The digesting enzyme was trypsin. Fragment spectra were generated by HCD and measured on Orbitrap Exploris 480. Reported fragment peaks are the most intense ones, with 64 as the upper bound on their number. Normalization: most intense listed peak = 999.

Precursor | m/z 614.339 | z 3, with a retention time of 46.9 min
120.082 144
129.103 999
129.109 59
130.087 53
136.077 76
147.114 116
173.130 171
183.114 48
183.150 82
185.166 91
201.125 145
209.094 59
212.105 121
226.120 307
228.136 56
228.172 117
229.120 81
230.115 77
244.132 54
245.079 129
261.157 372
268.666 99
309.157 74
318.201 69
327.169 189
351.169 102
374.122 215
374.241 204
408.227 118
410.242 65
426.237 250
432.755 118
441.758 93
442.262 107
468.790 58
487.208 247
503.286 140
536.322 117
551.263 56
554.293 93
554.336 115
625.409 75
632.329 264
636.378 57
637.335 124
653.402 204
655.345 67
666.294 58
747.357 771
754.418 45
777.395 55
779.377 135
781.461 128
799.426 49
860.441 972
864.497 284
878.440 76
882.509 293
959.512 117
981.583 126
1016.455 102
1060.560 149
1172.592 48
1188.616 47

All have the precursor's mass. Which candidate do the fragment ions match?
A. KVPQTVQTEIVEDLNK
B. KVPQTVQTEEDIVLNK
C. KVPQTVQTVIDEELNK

The answer is KVPQTVQTVIDEELNK, option C.

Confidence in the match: 99%
Annotation: 129.103 [y1-H2O]; 130.087 [y1-NH3]; 147.114 [y1]; 173.130 [int(TV-CO)]; 183.114 [int(TV-H2O)]; 201.125 [int(TV)]; 212.105 [int(QT-H2O)]; 226.120 [int(PQ)]; 228.136 [int(VQ)]; 228.172 [b2]; 229.120 [int(ID)]; 230.115 [int(QT)]; 244.132 [y2-NH3]; 245.079 [int(DE)]; 261.157 [y2]; 268.666 [b5-H2O 2+]; 309.157 [int(PQT-H2O)]; 318.201 [b6-H2O 2+]; 327.169 [int(PQT)]; 374.122 [int(DEE)]; 374.241 [y3]; 426.237 [int(VPQT)]; 432.755 [b8-H2O 2+]; 441.758 [b8 2+]; 487.208 [int(IDEE)]; 503.286 [y4]; 536.322 [b5-H2O]; 554.293 [int(PQTVQ)]; 554.336 [b5]; 625.409 [a6]; 632.329 [y5]; 636.378 [b6-NH3]; 653.402 [b6]; 655.345 [int(PQTVQT)]; 747.357 [y6]; 781.461 [b7]; 860.441 [y7]; 864.497 [b8-H2O]; 882.509 [b8]; 959.512 [y8]; 981.583 [b9]; 1060.560 [y9]; 1188.616 [y10]